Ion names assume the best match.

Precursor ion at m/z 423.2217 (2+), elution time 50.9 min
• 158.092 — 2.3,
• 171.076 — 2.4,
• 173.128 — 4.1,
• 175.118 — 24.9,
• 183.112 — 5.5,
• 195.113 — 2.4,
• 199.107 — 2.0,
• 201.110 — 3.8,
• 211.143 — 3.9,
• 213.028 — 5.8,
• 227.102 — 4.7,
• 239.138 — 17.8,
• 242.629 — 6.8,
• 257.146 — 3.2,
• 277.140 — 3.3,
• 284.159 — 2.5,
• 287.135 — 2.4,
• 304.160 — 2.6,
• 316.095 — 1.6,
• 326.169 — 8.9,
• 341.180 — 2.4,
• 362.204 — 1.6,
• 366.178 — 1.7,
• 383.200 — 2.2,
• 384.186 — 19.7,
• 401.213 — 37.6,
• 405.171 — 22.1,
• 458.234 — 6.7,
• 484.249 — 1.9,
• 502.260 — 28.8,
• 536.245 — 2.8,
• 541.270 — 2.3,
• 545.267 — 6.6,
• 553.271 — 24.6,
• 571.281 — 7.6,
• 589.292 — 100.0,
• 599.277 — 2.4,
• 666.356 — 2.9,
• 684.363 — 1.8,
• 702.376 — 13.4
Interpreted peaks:
ion	m/z
y1-NH3	158.092
y1	175.118
TP internal	199.107
PE internal	227.102
b2-H2O	239.138
y4-H2O++	242.629
b2	257.146
y2-NH3	287.135
y2	304.160
b3-H2O	326.169
y3-H2O	383.200
y3-NH3	384.186
y3	401.213
y4-H2O	484.249
y4	502.260
y5-H2O	571.281
y5	589.292
y6-H2O	684.363
y6	702.376
Top hit: [Acetyl]-TISTPER - 0.99
Modified residues: acetylation on the N-terminus
Formula: C35H60N10O14
Precursor error: -0.2 ppm
Intensity explained: 72%
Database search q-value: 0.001
Protein: Photosystem I P700 chlorophyll a apoprotein A1 (psaA, P12154)
Position in protein: 2-8
Measured neutral mass: 844.429 Da

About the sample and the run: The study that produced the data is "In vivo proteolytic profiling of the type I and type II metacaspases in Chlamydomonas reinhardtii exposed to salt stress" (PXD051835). The sample was taken from Chlamydomonas reinhardtii. Conditions of this sample: material: cells; extract: N-terminal peptides enriched by strong cation exchange; mix: wild type (light label) and metacaspase mutant (heavy label). For digestion, trypsin was used. MS instrument: Q Exactive HF | fragmentation: HCD.